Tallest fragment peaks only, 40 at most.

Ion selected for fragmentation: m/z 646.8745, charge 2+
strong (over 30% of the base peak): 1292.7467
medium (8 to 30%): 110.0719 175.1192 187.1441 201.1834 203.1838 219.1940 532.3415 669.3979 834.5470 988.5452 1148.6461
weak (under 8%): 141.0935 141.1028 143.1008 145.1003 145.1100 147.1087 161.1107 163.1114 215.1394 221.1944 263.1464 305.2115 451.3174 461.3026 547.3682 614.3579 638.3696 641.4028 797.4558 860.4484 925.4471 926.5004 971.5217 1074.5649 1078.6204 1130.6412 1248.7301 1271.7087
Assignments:
- y1 +K(+304.21), 451.3174
- y4 +LRN, 834.5470
- y6 +ED, 1078.6204
- b2 +TI, 215.1394
- a2, 187.1441
- precursor-NH3++, 638.3696
- precursor, 1292.7467
- intact tag, 305.2115
Rank 1: TIEDLRNK(+304.21)
Probability correct: 40%
Next best: none close

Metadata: The sample was taken from Homo sapiens. Wound scrapings lysed, sonicated, methanol/chloroform precipitated, LysC/trypsin digested, iTRAQ 8-plex labelled in three sets, high-pH prefractionated, nanoUPLC reversed-phase LC-MS/MS on Q Exactive Orbitrap (HCD); MaxQuant search. The peptides result from digestion with trypsin. Data were collected on Q Exactive. The software merged each recognised isotope cluster into one peak at charge 1.